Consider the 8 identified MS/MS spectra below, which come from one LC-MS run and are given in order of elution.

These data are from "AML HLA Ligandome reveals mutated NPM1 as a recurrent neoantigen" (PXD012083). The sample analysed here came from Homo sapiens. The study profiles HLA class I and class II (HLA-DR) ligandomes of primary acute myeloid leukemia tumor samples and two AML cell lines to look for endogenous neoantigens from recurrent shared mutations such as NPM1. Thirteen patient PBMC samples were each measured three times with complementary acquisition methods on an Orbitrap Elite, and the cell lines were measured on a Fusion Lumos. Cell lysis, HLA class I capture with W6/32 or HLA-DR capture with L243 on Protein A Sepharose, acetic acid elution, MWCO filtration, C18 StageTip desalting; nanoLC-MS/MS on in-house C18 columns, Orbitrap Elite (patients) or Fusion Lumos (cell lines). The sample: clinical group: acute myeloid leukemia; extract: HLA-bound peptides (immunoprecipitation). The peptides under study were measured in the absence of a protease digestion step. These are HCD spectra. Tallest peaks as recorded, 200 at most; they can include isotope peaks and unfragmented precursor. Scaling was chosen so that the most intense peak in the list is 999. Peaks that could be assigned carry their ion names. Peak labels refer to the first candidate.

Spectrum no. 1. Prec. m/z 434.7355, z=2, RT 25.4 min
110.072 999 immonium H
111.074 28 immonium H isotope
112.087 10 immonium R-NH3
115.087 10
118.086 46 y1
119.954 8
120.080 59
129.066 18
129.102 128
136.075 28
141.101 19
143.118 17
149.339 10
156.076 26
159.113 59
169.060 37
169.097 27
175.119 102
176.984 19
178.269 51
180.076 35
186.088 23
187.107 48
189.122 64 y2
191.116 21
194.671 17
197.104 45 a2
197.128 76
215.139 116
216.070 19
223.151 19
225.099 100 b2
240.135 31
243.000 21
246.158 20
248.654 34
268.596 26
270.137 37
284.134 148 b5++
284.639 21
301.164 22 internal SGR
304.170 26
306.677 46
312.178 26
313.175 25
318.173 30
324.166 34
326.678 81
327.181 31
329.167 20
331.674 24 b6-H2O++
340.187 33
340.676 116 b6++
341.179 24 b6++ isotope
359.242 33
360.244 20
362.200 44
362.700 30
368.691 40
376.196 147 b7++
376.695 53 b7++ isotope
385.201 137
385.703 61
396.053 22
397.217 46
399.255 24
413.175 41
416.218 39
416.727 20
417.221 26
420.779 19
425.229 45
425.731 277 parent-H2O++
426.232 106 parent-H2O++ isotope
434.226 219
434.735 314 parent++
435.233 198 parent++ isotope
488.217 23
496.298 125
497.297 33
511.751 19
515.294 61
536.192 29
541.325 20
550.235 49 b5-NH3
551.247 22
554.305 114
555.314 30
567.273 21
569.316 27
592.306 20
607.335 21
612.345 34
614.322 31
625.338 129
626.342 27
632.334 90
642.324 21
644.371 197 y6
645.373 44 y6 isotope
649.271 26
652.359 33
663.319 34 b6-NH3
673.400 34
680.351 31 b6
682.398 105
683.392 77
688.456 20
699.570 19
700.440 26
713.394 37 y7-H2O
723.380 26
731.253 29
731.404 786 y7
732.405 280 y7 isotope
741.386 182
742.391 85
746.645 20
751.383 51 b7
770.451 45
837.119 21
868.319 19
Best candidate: HSGREIAV [0.95]
Formula: C36H61N13O12
Calculated mass: 867.4563 Da
Matched intensity: 51%
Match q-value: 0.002
Protein: Cytoplasmic dynein 1 intermediate chain 2 (DYNC1I2, Q13409)

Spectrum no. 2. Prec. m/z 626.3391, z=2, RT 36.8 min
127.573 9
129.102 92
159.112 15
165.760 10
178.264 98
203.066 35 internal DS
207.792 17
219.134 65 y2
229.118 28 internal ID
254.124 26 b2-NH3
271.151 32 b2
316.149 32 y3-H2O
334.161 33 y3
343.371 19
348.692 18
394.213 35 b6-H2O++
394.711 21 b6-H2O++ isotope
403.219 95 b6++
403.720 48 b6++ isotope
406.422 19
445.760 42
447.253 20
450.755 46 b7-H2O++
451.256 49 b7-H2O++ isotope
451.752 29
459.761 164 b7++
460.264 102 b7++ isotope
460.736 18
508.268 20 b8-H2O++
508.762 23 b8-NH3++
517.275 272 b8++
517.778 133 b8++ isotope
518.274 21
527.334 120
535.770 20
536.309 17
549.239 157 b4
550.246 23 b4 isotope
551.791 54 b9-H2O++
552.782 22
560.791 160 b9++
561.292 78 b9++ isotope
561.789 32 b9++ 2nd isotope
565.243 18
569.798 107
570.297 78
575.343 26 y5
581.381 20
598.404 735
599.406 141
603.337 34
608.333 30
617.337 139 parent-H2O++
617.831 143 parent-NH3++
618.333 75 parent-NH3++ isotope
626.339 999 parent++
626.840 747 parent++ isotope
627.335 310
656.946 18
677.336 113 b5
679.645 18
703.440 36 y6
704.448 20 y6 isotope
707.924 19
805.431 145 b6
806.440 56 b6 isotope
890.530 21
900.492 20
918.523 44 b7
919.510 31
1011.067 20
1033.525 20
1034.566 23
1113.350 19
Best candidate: NRYDKKIDSL [0.99]
Formula: C54H90N16O18
Calculated mass: 1250.6619 Da
Matched intensity: 65%
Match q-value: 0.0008
Protein: Outer dense fiber protein 2 (ODF2, Q5BJF6)

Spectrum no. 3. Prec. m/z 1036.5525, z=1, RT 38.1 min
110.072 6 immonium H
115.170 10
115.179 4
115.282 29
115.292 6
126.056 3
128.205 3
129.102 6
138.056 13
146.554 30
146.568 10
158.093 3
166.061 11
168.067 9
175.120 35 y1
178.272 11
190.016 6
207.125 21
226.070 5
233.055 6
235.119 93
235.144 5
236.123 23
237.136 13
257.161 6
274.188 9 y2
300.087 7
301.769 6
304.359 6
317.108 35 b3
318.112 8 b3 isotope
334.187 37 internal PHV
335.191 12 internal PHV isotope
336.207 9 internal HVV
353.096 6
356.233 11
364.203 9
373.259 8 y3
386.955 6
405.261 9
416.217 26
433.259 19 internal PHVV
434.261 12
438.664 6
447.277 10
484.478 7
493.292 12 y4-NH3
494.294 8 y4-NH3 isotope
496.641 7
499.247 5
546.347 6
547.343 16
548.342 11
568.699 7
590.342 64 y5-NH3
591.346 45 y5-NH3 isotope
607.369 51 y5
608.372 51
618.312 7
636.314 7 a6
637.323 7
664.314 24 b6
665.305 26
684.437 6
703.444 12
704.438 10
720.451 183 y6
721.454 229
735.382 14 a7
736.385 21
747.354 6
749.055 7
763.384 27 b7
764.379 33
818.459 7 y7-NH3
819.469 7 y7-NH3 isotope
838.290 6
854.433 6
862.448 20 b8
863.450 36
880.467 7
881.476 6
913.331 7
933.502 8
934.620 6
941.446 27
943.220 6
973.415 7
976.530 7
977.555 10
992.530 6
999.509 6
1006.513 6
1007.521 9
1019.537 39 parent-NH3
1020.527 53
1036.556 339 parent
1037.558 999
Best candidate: SNDIPHVVR [0.99]
Formula: C44H73N15O14
Calculated mass: 1035.5461 Da
Matched intensity: 33%
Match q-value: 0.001
Protein: WD repeat-containing protein 36 (WDR36, Q8NI36)

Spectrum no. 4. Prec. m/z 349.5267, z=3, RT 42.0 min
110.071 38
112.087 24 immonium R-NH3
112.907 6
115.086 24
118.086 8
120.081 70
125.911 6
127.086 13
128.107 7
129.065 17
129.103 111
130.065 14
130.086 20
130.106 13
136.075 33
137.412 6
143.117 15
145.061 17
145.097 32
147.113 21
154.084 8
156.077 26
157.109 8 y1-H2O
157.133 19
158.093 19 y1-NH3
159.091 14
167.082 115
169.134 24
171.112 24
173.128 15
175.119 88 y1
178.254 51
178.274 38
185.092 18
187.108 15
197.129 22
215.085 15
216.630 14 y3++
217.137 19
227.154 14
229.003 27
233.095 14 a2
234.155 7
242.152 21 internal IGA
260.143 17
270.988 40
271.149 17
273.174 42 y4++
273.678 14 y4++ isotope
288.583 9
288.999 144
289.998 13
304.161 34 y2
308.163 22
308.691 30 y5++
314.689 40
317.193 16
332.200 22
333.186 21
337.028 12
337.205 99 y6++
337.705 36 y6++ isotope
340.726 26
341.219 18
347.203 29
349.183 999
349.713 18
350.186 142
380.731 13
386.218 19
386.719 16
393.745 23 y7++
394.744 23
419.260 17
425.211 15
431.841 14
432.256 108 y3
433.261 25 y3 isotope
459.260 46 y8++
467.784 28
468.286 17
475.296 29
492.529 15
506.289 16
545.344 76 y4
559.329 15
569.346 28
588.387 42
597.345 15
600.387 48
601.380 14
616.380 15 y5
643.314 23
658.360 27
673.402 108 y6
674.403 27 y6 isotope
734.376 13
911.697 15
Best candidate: EMIGALKER [0.99]
Formula: C44H79N13O14S
Calculated mass: 1045.5590 Da
Matched intensity: 22%
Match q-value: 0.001
Protein: Cytospin-A (SPECC1L, Q69YQ0)

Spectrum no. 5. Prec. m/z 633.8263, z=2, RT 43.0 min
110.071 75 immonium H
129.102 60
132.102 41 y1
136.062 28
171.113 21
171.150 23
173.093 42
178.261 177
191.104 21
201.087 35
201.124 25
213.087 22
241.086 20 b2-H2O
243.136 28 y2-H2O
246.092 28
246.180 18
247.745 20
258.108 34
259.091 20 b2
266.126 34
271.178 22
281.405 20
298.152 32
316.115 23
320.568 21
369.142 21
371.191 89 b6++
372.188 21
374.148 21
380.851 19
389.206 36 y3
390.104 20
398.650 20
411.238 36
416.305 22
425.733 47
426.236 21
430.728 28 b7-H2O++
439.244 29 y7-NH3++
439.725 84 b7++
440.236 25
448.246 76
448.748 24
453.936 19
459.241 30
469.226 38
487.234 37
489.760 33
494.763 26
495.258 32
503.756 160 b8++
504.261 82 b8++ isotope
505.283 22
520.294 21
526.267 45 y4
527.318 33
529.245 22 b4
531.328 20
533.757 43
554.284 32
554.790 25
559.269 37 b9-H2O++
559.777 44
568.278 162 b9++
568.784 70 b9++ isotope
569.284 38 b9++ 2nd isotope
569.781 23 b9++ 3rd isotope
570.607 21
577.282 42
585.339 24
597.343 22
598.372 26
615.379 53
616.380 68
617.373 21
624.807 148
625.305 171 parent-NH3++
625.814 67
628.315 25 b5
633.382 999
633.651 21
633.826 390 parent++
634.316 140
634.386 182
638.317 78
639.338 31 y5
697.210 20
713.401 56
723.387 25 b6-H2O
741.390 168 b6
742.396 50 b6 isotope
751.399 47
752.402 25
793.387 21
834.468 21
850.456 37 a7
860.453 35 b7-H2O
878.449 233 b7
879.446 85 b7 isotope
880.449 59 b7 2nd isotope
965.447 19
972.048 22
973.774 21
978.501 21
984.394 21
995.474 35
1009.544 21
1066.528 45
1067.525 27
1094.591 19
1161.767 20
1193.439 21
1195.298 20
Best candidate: EENRVLHQEL [0.99]
Formula: C53H87N17O19
Calculated mass: 1265.6364 Da
Matched intensity: 38%
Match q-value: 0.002
Protein: Angiomotin-like protein 1 (AMOTL1, Q8IY63)

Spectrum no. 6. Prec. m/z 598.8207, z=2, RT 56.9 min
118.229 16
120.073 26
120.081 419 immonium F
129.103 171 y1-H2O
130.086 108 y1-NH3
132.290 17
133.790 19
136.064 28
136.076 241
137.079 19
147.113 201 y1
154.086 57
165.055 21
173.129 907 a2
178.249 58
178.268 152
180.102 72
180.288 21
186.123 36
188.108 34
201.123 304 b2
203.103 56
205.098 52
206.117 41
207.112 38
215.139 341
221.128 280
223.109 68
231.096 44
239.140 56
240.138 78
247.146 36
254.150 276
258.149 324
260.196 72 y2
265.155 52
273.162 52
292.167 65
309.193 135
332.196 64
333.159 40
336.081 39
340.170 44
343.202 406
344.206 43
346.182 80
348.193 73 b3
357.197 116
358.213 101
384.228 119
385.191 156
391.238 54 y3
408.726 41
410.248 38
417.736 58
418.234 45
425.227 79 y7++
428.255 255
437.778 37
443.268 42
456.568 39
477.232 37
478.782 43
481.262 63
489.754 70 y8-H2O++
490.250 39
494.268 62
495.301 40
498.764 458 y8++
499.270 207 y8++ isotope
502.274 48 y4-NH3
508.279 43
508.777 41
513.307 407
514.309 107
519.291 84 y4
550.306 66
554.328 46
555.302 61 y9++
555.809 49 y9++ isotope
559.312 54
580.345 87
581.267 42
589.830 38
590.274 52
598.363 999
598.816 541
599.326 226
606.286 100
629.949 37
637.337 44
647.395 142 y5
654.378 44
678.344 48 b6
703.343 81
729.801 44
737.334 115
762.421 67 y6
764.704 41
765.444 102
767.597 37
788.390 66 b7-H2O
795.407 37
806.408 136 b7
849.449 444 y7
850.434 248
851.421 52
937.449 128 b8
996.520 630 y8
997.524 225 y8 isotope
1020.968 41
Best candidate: SLFSDKQMIK [0.99]
Formula: C53H89N13O16S
Calculated mass: 1195.6271 Da
Matched intensity: 38%
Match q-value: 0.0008
Protein: DNA replication licensing factor MCM4 (MCM4, P33991)

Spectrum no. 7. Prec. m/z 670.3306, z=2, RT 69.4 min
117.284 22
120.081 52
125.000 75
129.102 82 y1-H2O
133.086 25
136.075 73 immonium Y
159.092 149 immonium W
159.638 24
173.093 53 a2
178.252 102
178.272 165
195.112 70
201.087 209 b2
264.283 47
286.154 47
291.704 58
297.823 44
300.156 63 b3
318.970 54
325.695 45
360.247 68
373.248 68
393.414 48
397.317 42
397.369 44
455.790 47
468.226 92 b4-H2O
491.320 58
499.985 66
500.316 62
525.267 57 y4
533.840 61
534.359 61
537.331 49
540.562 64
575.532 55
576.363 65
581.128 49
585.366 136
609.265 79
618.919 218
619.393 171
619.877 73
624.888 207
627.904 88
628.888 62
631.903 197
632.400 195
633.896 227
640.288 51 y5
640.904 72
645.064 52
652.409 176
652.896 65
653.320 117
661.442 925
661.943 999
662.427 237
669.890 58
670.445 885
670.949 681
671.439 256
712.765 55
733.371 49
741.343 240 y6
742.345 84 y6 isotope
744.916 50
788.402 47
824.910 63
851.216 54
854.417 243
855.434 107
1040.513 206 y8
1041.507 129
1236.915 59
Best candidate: EAVWLTDNTYK [0.99]
Formula: C61H90N14O20
Calculated mass: 1338.6456 Da
Matched intensity: 13%
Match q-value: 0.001
Protein: Cyclin-F (CCNF, P41002)

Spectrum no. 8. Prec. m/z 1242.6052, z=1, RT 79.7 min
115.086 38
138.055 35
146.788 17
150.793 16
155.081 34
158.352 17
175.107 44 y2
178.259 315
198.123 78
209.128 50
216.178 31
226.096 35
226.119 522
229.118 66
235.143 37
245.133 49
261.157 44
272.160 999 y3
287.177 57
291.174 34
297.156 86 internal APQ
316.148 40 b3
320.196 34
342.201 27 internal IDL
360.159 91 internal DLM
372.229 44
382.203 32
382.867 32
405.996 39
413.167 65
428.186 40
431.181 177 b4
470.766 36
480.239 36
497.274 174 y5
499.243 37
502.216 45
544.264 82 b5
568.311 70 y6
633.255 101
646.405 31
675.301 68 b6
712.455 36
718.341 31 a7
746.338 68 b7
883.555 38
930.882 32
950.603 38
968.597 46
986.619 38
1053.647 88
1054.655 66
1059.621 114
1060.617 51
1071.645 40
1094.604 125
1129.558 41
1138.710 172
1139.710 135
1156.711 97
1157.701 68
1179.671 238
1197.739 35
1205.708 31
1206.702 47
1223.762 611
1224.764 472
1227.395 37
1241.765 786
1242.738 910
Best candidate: SDIDLMAPQPGV [0.99]
Formula: C53H87N13O19S
Calculated mass: 1241.5962 Da
Matched intensity: 23%
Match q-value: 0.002
Protein: Mitochondrial import receptor subunit TOM6 homolog (TOMM6, Q96B49)